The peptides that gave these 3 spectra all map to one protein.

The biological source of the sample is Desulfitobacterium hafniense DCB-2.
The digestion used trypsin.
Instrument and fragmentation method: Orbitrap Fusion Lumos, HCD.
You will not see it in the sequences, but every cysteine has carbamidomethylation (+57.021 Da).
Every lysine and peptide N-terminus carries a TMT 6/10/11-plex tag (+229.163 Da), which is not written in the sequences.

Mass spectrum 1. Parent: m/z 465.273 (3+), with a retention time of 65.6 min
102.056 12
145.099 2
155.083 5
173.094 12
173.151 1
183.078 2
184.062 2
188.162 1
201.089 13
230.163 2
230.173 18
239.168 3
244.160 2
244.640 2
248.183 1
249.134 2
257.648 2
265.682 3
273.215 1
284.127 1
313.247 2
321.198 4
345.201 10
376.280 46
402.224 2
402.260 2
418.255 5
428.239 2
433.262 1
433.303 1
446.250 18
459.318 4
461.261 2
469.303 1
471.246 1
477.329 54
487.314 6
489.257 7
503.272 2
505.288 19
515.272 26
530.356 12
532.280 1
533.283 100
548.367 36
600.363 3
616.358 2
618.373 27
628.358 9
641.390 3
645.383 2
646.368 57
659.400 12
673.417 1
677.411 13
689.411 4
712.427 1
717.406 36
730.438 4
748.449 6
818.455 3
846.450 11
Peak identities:
102.056 → E immonium
145.099 → internal-AT-28
155.083 → internal-AT-18
173.094 → internal-AT
183.078 → internal-AE-18
201.089 → internal-AE
230.163 → y(2)-18^2
230.173 → cleaved tag
239.168 → y(2)^2
265.682 → y(3)-18^2
345.201 → b(1)
376.280 → y(1)
418.255 → a(2)
428.239 → b(2)-18
446.250 → b(2)
459.318 → y(2)-18
477.329 → y(2)
505.288 → a(3)
515.272 → b(3)-18
530.356 → y(3)-18
533.283 → b(3)
548.367 → y(3)
618.373 → a(4)
628.358 → b(4)-18
646.368 → b(4)
659.400 → y(4)-18
677.411 → y(4)
689.411 → a(5)
717.406 → b(5)
730.438 → y(5)-18
748.449 → y(5)
818.455 → a(6)
846.450 → b(6)
Possible peptides:
1. DTSIAEATK | confident

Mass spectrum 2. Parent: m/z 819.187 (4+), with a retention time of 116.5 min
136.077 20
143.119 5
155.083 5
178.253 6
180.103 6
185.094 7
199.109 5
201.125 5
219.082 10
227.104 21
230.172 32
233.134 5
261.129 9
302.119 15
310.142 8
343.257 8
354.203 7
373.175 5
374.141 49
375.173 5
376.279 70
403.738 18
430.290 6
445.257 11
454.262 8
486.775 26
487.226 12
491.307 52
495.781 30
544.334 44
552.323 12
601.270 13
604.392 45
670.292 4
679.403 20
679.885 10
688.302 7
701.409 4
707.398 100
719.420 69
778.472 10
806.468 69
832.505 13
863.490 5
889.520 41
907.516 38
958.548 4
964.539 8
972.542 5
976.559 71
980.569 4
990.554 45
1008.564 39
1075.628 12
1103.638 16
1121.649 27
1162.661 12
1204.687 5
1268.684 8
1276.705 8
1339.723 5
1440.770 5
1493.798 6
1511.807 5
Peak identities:
136.077 → Y immonium
199.109 → internal-PE-28
201.125 → internal-VT
219.082 → internal-M[+15.9949]A
227.104 → internal-PE
230.172 → cleaved tag
233.134 → internal-LM[+15.9949]-28
261.129 → internal-LM[+15.9949]
343.257 → b(1)
373.175 → internal-SGID
374.141 → internal-PEM[+15.9949]
375.173 → internal-M[+15.9949]LN
376.279 → y(1)
430.290 → b(2)
487.226 → internal-PEM[+15.9949]L
491.307 → y(2)
544.334 → b(3)
601.270 → internal-PEM[+15.9949]LN
604.392 → y(3)
679.403 → a(4)
688.302 → internal-PEM[+15.9949]LNS
701.409 → y(4)-18
707.398 → b(4)
719.420 → y(4)
778.472 → a(5)
806.468 → b(5)
832.505 → y(5)
889.520 → y(6)
907.516 → b(6)
958.548 → y(7)-18
976.559 → y(7)
980.569 → a(7)
990.554 → b(7)-18
1008.564 → b(7)
1075.628 → y(8)
1103.638 → b(8)-18
1121.649 → b(8)
1162.661 → y(9)
1204.687 → b(9)-64
1268.684 → b(9)
1276.705 → y(10)
1339.723 → b(10)
1440.770 → b(11)
1493.798 → b(12)-18
1511.807 → b(12)
Possible peptides:
1. LSNYVTTLM[+15.9949]ATAPEM[+15.9949]LNSVSGIDLDK | confident

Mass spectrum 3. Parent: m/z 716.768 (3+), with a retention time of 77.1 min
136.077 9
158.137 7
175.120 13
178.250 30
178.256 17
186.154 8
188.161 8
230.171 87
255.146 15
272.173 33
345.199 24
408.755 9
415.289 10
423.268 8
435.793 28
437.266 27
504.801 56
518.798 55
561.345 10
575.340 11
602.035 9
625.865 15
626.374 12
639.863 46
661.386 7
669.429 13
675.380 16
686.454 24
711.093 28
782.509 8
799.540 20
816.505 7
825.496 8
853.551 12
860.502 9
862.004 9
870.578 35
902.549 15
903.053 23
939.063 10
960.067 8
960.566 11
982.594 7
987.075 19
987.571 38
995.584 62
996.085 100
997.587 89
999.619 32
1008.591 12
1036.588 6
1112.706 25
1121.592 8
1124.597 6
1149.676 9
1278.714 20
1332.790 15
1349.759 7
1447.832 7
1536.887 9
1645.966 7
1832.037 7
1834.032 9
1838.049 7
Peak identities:
136.077 → Y immonium
175.120 → y(1)
230.171 → cleaved tag
255.146 → y(2)-17
272.173 → y(2)
345.199 → b(1)
408.755 → b(3)^2
415.289 → internal-GK
435.793 → y(6)^2
437.266 → b(4)^2
518.798 → b(5)^2
575.340 → b(6)^2
602.035 → y(12)^3
639.863 → b(7)^2
669.429 → y(4)-17
675.380 → b(8)^2
686.454 → y(4)
711.093 → parent-17^3
782.509 → y(5)-17
799.540 → y(5)
816.505 → b(3)
853.551 → y(6)-17
870.578 → y(6)
902.549 → y(12)^2
903.053 → y(12)^2 M+1
939.063 → b(11)^2
982.594 → y(7)-17
999.619 → y(7)
1008.591 → a(5)
1036.588 → b(5)
1112.706 → y(8)
1149.676 → b(6)
1278.714 → b(7)
1332.790 → y(10)
1349.759 → b(8)
Possible peptides:
1. DKNGYLEALGKPR | confident

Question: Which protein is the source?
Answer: Band 7 protein (Dhaf_3314, B8G2I2).

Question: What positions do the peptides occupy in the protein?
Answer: DKNGYLEALGKPR (190-202), DTSIAEATK (240-248), LSNYVTTLMATAPEMLNSVSGIDLDK (448-473).

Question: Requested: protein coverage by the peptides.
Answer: The protein has 495 residues and they cover 48 of them (10%).